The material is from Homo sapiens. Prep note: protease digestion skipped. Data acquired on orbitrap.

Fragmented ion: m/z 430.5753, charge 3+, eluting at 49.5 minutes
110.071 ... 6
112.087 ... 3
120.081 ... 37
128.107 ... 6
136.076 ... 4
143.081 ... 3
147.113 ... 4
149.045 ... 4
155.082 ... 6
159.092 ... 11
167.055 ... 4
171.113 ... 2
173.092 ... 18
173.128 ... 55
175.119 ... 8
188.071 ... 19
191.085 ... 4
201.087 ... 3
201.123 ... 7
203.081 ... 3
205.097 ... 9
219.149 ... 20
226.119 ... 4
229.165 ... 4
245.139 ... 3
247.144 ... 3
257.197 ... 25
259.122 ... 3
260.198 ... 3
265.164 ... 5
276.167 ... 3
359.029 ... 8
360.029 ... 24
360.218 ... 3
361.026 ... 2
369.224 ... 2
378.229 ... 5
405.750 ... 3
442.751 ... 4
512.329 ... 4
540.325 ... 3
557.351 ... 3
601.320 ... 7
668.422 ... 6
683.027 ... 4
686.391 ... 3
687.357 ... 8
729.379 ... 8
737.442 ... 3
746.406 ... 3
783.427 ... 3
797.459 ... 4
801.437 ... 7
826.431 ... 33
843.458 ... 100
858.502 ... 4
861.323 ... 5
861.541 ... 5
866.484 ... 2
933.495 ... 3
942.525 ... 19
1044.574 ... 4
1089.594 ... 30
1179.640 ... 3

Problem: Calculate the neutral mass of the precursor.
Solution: Multiplying (m/z − 1.00728) by 3 gives a neutral mass of 1288.704 Da.

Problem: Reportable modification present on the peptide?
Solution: No reportable modification.

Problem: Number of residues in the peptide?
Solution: 10 residues in total.

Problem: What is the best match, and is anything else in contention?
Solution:
#1 TVFVPQWRTR | confident, 99%

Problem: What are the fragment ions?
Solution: [(843.458, "y6"), (173.128, "a2"), (120.081, "imm(F)"), (826.431, "y6-17"), (1089.594, "y8"), (219.149, "int(VF-28)"), (942.525, "y7"), (159.092, "imm(W)"), (175.119, "y1"), (729.379, "y5-17"), (201.123, "b2"), (601.320, "y4-17"), (226.119, "int(PQ)"), (276.167, "y2"), (247.144, "int(VF)"), (746.406, "y5"), (112.087, "imm(R-17)")]

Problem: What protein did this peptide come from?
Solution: NEDD4-binding protein 1 (N4BP1, O75113), residues 658 to 667.